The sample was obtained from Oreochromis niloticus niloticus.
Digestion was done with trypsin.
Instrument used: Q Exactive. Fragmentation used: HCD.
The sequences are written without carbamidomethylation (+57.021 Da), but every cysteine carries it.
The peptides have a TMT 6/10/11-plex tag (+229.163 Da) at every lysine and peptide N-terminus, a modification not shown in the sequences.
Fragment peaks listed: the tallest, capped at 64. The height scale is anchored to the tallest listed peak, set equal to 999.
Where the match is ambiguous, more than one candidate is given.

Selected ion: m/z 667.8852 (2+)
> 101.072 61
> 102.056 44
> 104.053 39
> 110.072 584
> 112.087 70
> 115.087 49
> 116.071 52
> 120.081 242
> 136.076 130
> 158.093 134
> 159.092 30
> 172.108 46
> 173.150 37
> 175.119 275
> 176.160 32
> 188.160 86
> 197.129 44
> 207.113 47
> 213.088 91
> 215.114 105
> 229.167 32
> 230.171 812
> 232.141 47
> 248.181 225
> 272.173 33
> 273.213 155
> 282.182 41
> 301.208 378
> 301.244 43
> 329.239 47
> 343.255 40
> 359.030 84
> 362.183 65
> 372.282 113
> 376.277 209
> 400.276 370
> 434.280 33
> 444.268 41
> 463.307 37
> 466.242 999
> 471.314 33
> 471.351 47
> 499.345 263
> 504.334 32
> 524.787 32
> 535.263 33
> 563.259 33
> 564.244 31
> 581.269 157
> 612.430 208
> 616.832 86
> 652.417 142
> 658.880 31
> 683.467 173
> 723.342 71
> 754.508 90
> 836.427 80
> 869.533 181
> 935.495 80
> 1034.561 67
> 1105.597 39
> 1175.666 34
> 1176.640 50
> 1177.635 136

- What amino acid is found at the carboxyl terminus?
  The residue is arginine (R).

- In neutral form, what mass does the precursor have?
  1333.756 Da, calculated as (m/z − 1.00728) × 2.

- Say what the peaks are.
  * 175.119 = y1
* 232.141 = y2
* 466.242 = y4
* 581.269 = y5
* 723.342 = y7
* 836.427 = y8
* 935.495 = y9
* 1034.561 = y10
* 301.208 = b1
* 400.276 = b2
* 499.345 = b3
* 612.430 = b4
* 683.467 = b5
* 754.508 = b6
* 869.533 = b7
* 158.093 = y1-NH3
* 215.114 = y2-NH3
* 362.183 = y3-NH3
* 563.259 = y5-H2O
* 564.244 = y5-NH3
* 273.213 = a1
* 372.282 = a2
* 471.351 = a3
* 658.880 = parent-H2O++
* 112.087 = immonium R-NH3
* 120.081 = immonium F
* 230.171 = tag ion

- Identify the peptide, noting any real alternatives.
  AVVLAAN[Deamidated]SFGR (99%)